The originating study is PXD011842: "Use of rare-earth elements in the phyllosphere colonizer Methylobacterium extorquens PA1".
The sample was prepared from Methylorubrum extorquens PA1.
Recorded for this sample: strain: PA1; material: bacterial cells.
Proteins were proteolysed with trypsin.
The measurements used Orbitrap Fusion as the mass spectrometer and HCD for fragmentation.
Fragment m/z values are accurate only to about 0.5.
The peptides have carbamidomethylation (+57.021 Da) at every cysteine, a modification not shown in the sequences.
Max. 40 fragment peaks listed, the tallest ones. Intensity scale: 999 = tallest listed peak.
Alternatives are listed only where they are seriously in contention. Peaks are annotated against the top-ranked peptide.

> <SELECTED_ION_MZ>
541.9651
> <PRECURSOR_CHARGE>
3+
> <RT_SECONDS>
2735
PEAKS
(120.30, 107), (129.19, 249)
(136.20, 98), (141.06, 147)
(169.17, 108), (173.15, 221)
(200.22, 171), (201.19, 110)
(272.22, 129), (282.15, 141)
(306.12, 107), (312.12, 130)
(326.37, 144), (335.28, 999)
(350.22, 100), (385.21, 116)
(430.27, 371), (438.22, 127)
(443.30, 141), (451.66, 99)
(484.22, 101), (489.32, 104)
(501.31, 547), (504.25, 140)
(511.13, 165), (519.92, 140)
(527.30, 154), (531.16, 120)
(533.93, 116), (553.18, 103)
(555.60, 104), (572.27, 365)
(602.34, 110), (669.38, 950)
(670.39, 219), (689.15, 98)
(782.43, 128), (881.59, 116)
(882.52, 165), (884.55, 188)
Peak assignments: 169.17 [b2-H2O+] | 272.22 [y2+] | 282.15 [b3-H2O+] | 335.28 [y7++] | 430.27 [y4+] | 484.22 [b5+ or y5-NH3+] | 501.31 [y5+] | 572.27 [y6+] | 669.38 [y7+] | 670.39 [y7+ iso1] | 884.55 [b10+]
Candidates:
* VSLIAQSAGGAPAAGTPR - highly likely
PTMs: none | Elemental formula: C69H118N22O23 | Monoisotopic mass: 1622.8740 Da | Backbone bonds with an ion: 6 of 17 | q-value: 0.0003